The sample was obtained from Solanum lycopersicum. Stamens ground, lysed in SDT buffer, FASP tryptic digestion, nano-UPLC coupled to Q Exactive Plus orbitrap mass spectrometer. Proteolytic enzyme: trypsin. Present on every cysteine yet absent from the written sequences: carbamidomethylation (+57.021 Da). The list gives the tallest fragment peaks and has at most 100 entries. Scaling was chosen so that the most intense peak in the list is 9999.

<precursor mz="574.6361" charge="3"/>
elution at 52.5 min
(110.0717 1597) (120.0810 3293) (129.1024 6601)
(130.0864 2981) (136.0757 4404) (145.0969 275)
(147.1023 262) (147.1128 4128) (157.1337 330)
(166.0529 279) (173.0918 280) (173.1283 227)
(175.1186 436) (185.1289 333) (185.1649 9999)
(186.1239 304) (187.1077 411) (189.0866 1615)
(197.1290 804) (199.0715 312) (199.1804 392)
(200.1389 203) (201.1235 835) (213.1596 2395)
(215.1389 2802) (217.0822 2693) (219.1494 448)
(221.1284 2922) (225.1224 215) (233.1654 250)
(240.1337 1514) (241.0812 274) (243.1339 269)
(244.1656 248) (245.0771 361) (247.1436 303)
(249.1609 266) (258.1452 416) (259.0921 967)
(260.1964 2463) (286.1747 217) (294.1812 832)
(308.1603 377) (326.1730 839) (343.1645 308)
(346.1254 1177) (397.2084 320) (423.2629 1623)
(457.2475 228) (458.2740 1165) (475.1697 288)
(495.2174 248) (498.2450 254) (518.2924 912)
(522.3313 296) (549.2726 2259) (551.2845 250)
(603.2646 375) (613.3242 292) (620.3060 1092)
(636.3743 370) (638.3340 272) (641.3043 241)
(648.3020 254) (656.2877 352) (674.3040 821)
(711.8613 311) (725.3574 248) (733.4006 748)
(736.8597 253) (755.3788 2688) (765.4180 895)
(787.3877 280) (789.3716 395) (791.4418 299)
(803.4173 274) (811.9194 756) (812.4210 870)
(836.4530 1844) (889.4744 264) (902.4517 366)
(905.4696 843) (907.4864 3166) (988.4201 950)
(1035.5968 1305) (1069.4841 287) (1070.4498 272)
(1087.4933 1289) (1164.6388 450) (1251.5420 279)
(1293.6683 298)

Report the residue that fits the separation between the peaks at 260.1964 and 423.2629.
Taking the difference yields 163.0665, in agreement with tyrosine (Y), residue mass 163.0633.

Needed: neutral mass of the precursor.
1720.886 Da, i.e. (m/z − 1.00728) × 3.

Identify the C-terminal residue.
K (lysine).

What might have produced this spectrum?
1. VLSEEEKAAENVYIK (0.99)

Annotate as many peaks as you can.
| m/z | ion |
|---|---|
| 129.10 | y1-H2O |
| 130.09 | y1-NH3 |
| 136.08 | immonium Y |
| 147.11 | y1 |
| 173.13 | int(LS-CO) |
| 185.16 | a2 |
| 189.09 | int(SE-CO) |
| 199.07 | int(SE-H2O) |
| 200.14 | int(KA) |
| 201.12 | int(LS) |
| 213.16 | b2 |
| 217.08 | int(SE) |
| 240.13 | int(EK-H2O) |
| 241.08 | int(EE-H2O) |
| 258.15 | int(EK) |
| 259.09 | int(EE) |
| 260.20 | y2 |
| 343.16 | int(ENV) |
| 346.13 | int(SEE) |
| 423.26 | y3 |
| 475.17 | int(SEEE) |
| 518.29 | y9²⁺ |
| 522.33 | y4 |
| 636.37 | y5 |
| 638.33 | y11-H2O²⁺ |
| 711.86 | y12²⁺ |
| 755.38 | y13²⁺ |
| 765.42 | y6 |
| 803.42 | y14-NH3²⁺ |
| 811.92 | y14²⁺ |
| 812.42 | y14²⁺ isotope |
| 836.45 | y7 |
| 889.47 | y8-H2O |
| 907.49 | y8 |
| 1035.60 | y9 |
| 1164.64 | y10 |
| 1293.67 | y11 |

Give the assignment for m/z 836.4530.
At m/z 836.4530 the ion is y7, which denotes the last 7 residues (AENVYIK), charge 1+.

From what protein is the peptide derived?
Uncharacterized protein (LOC101261389, A0A3Q7IZU0), residues 30 to 44.

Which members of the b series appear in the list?
b2.